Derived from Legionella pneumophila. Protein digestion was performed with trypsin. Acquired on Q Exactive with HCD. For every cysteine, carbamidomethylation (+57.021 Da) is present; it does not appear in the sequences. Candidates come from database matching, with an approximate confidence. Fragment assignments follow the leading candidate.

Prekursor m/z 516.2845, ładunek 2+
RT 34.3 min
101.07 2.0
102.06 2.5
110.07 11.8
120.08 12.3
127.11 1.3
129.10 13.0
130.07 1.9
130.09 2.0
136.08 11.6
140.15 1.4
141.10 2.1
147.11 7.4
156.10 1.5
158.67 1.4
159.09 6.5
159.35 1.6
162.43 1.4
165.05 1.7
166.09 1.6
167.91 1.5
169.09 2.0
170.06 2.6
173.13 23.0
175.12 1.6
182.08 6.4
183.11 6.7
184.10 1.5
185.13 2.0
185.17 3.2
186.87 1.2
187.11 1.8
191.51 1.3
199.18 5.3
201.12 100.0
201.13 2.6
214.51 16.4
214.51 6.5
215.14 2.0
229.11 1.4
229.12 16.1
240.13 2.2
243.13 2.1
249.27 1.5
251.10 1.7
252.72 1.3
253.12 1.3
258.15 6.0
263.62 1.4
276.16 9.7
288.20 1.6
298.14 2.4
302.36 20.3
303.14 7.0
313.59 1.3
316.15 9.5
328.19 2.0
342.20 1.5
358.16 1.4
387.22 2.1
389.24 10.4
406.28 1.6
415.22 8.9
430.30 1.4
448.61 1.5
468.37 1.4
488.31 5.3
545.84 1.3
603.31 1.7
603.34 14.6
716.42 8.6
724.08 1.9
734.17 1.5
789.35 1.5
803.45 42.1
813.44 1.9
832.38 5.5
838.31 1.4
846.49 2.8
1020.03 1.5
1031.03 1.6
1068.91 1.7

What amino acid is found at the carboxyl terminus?
Lysine, symbol K.

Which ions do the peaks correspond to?
147.11 (y1), 276.16 (y2), 389.24 (y3), 488.31 (y4), 603.34 (y5), 716.42 (y6), 803.45 (y7), 229.12 (b2), 316.15 (b3), 129.10 (y1-H2O), 130.09 (y1-NH3), 258.15 (y2-H2O), 298.14 (b3-H2O), 201.12 (a2), 215.14 (int(IE-CO)), 243.13 (int(IE)), 328.19 (int(LDV)), 342.20 (int(VIE)), 415.22 (int(SLDV)), 102.06 (E immonium)

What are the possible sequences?
DLSLDVIEK
Reliability: very high, 99%

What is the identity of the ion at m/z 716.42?
The signal at m/z 716.42 is annotated y6: the last 6 residues (LDVIEK), charge 1+.